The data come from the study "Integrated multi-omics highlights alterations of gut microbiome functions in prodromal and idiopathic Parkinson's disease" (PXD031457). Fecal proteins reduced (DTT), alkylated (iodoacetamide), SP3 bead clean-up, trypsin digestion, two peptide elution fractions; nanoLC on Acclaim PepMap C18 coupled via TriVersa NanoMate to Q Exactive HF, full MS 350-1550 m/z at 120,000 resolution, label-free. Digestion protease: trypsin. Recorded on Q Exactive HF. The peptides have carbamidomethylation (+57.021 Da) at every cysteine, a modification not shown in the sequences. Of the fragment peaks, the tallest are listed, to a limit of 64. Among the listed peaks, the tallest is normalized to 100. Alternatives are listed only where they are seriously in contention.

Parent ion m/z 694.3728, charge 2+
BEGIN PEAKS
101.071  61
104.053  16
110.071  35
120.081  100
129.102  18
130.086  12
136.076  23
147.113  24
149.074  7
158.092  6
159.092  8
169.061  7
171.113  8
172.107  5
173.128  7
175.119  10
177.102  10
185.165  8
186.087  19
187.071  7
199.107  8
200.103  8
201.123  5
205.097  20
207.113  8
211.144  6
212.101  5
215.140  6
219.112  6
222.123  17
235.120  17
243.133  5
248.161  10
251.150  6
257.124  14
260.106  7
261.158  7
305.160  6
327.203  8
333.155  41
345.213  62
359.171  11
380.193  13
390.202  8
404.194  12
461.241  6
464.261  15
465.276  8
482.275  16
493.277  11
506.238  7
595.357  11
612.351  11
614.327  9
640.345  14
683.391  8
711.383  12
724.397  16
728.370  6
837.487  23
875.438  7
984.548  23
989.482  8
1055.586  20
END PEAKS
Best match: FGQAFLELHPTK
Confidence: almost certain, 99%
Mods: none; Molecular formula: C66H98N16O17; Matched intensity: 74%; Neutral mass: 1386.731 Da; Stretches of unproven order: F1-G2
Marked peaks:
BEGIN PEAKS
101.071  61 [imm. Q]
104.053  16 [unknown]
110.071  35 [imm. H]
120.081  100 [imm. F]
129.102  18 [y1-H2O]
130.086  12 [y1-NH3]
136.076  23 [unknown]
147.113  24 [y1]
149.074  7 [unknown]
158.092  6 [int GQ-CO]
159.092  8 [unknown]
169.061  7 [unknown]
171.113  8 [int PT-CO]
172.107  5 [int QA-CO]
173.128  7 [unknown]
175.119  10 [unknown]
177.102  10 [a2]
185.165  8 [unknown]
186.087  19 [int GQ]
187.071  7 [unknown]
199.107  8 [int PT]
200.103  8 [int QA]
201.123  5 [unknown]
205.097  20 [b2]
207.113  8 [unknown]
211.144  6 [unknown]
212.101  5 [unknown]
215.140  6 [int LE-CO]
219.112  6 [int AF]
222.123  17 [unknown]
235.120  17 [int HP]
243.133  5 [int LE]
248.161  10 [y2]
251.150  6 [int LH]
257.124  14 [int GQA]
260.106  7 [unknown]
261.158  7 [int FL]
305.160  6 [a3]
327.203  8 [y3-H2O]
333.155  41 [b3]
345.213  62 [y3]
359.171  11 [unknown]
380.193  13 [int ELH]
390.202  8 [int FLE]
404.194  12 [b4]
461.241  6 [int AFLE]
464.261  15 [y4-H2O]
465.276  8 [unknown]
482.275  16 [y4]
493.277  11 [int LELH]
506.238  7 [unknown]
595.357  11 [y5]
612.351  11 [unknown]
614.327  9 [unknown]
640.345  14 [unknown]
683.391  8 [unknown]
711.383  12 [unknown]
724.397  16 [y6]
728.370  6 [unknown]
837.487  23 [y7]
875.438  7 [unknown]
984.548  23 [y8]
989.482  8 [unknown]
1055.586  20 [y9]
END PEAKS